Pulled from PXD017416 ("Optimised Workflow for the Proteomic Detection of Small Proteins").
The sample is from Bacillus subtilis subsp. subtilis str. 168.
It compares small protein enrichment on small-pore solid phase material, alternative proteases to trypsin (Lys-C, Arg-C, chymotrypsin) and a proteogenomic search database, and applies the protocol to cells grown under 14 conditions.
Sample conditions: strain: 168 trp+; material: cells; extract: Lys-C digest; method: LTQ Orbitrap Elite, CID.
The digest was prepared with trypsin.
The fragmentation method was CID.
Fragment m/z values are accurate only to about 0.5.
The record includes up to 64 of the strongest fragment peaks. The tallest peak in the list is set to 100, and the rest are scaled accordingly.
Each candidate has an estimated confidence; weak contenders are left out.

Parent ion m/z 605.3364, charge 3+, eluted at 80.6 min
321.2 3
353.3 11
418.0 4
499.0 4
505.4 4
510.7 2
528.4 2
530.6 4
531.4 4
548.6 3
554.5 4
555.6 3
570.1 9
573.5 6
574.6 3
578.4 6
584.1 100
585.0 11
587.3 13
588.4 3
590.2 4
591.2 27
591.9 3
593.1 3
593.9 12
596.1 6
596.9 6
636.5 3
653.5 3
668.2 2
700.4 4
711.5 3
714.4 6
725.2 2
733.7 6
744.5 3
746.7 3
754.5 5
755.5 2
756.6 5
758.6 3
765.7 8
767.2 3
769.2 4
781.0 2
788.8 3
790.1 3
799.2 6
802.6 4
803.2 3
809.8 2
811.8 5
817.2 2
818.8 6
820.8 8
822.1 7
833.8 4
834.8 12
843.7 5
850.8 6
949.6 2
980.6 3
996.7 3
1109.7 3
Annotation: 834.8: b15^2 | 353.3: y6^2 | 765.7: y13^2 | 822.1: y14^2 | 754.5: b7 | 1109.7: b10 | 653.5: b6 | 980.6: b9 | 755.5: b7+i
Proposed sequence: (+43.01)-AGLIRVTPEELRAM(+15.99)AK
P(correct): 0.85
PTMs: carbamylation on the N-terminus and oxidation on M14
Molecular formula: C77H136N24O24S
Precursor error: -0.3 ppm
Explained intensity: 13%
Backbone bonds with an ion: 7 of 15
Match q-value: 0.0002
Protein: Protein YukE (yukE, C0SP85)
Observed mass: 1812.987 Da